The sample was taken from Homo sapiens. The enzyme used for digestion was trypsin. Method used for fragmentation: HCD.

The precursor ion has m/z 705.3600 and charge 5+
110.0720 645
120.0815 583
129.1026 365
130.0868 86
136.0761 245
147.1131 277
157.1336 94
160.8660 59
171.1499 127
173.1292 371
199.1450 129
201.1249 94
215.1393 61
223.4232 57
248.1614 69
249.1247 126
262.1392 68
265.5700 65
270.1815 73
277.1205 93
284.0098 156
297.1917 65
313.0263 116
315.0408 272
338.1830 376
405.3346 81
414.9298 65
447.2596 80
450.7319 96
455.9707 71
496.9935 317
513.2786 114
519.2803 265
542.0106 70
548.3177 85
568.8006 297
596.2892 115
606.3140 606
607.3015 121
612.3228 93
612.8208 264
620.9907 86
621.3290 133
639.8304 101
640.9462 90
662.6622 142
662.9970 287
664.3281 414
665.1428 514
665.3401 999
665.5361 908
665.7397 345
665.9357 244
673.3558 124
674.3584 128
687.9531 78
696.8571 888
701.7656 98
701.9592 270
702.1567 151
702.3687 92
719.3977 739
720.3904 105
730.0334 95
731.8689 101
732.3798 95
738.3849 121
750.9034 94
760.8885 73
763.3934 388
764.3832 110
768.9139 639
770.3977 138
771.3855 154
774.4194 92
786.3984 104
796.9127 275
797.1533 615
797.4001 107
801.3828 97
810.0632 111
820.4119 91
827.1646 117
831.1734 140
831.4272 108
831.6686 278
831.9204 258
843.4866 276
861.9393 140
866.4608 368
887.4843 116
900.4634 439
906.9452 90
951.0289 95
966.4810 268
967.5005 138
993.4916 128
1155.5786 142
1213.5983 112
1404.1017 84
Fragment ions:
ion	m/z
y1	147.1131
y2	248.1614
y6	664.3281
y7	763.3934
y8	900.4634
y8++	450.7319
y13++	720.3904
y14++	768.9139
y16++	861.9393
y21+++	810.0632
y29^5	665.1428
b2	201.1249
b3	338.1830
b7	738.3849
b9	966.4810
b11++	612.3228
b14++	831.9204
b17++	993.4916
b17+++	662.6622
b20++	1155.5786
y1-H2O	129.1026
y1-NH3	130.0868
a2	173.1292
precursor-NH3^5	701.7656
imm(H)	110.0720
imm(Y)	136.0761
b11++ isotope	612.8208
b17+++ isotope	662.9970
y29^5 isotope	665.3401
y29^5 2nd isotope	665.5361
y29^5 3rd isotope	665.7397
Best match: SLHLEASLDKELYYHGEPLNVNVHVTNNSTK with an M+1 precursor
Assignment confidence: very likely, 90%
Modifications: none; Theoretical neutral mass: 3520.7587 Da; Matched intensity: 45%; Backbone bonds with an ion: 16 of 30; Organism: Homo sapiens; Measured neutral mass: 3521.764 Da (M+1 peak)